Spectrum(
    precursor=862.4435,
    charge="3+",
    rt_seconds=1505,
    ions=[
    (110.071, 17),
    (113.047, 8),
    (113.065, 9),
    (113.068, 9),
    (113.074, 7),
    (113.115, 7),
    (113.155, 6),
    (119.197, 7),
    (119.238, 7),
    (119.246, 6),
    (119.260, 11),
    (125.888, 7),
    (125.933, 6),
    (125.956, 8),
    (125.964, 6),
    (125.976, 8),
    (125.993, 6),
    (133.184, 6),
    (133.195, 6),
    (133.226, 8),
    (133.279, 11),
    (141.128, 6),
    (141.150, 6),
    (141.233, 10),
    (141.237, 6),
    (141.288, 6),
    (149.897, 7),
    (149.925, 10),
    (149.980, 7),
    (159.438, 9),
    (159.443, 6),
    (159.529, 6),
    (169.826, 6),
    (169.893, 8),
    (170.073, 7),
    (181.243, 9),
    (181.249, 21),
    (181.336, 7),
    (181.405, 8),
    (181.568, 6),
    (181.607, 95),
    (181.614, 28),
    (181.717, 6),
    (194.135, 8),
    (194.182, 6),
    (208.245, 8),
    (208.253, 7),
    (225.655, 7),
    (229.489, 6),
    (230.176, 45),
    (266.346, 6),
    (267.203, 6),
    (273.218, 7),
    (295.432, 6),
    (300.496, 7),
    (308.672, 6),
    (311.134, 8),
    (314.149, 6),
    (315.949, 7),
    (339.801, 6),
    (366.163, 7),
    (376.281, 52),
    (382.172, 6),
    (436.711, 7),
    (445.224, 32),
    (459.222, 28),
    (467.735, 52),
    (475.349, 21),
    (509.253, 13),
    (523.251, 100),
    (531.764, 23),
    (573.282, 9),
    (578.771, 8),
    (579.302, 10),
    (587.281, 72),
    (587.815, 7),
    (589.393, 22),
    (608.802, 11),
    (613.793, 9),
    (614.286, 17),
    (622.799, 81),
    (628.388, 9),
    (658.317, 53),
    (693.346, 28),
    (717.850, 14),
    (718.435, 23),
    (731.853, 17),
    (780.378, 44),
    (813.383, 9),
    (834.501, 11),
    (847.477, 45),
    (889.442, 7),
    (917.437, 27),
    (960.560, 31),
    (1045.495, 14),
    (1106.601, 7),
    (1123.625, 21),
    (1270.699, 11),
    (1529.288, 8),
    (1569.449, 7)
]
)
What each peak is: 110.071: H immonium | 376.281: y1 | 459.222: b6 2+ | 475.349: y2 | 523.251: b7 2+ | 578.771: b8-NH3 2+ | 579.302: b3 | 587.281: b8 2+ | 589.393: y3 | 613.793: b9-H2O 2+ | 614.286: b9-NH3 2+ | 622.799: b9 2+ | 658.317: b10 2+ | 693.346: b4 | 718.435: y4 | 731.853: b11 2+ | 780.378: b5 | 813.383: b12 2+ | 847.477: y5 | 889.442: a6 | 917.437: b6 | 960.560: y6 | 1045.495: b7 | 1106.601: y7-NH3 | 1123.625: y7 | 1270.699: y8
Best hit: (+229.16)-YGENSHQQAAFYIEENVK(+229.16) (confidence 0.99)
Mods: a TMT 6/10/11-plex tag on the N-terminus and a TMT 6/10/11-plex tag on K18
Chemical formula: C110[13C]8H175N27[15N]2O36
Theoretical neutral mass: 2584.2964 Da
Precursor error: +4.8 ppm
Backbone bonds with an ion: 15 of 17
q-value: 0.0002
Observed mass: 2584.309 Da

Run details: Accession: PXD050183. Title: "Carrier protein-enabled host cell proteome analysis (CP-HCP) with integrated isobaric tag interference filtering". Sample organism: Escherichia coli. Sample conditions: strain: DH5-alpha; material: cell lysate digest; medium: LB broth. Enzymatic digestion was performed using trypsin. Precursors were fragmented using HCD; instrument: Orbitrap Fusion.